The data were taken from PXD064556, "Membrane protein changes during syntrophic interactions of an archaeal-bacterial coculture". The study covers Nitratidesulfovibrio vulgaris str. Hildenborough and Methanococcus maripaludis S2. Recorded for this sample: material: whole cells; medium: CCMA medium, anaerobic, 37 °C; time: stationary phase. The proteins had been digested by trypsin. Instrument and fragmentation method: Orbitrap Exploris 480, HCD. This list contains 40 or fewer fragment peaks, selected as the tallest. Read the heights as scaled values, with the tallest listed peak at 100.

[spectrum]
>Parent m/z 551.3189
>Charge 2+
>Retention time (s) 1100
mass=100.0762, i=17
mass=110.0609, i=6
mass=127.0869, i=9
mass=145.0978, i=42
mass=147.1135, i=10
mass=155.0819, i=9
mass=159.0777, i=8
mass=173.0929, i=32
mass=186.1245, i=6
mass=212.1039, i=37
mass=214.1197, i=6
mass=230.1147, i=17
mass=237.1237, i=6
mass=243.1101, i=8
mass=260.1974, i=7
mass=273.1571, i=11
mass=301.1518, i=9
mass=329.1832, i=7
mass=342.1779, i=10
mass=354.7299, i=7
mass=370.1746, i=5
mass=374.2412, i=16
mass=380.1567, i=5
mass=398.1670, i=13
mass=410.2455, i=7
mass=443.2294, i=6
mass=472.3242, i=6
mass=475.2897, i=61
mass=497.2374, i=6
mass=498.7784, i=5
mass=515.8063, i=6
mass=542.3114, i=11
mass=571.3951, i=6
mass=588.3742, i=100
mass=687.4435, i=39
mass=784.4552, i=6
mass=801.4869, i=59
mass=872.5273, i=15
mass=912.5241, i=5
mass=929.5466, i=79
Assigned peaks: a2 at 145.10 | y1 at 147.11 | b2-H2O at 155.08 | int. TG at 159.08 | b2 at 173.09 | int. NV-CO at 186.12 | b3-H2O at 212.10 | int. NV at 214.12 | b3 at 230.11 | int. GAN at 243.11 | y2 at 260.20 | a4 at 273.16 | b4 at 301.15 | int. ITN at 329.18 | int. GANV at 342.18 | y3 at 374.24 | b5-NH3 at 398.17 | y4 at 475.29 | b6-NH3 at 497.24 | y10(2+) at 515.81 | precursor-H2O(2+) at 542.31 | y5 at 588.37 | y6 at 687.44 | y7-NH3 at 784.46 | y7 at 801.49 | y8 at 872.53 | y9-NH3 at 912.52 | y9 at 929.55
Ranking: {"ATGANVITNIK": "confident, 99%"}
Formula: C47H84N14O16; Monoisotopic mass: 1100.6190 Da; Mass error: +3.9 ppm; Intensity explained: 88%; Bonds covered: 10 of 10; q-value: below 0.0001; Measured neutral mass: 1100.623 Da; Residues the ladder does not order: none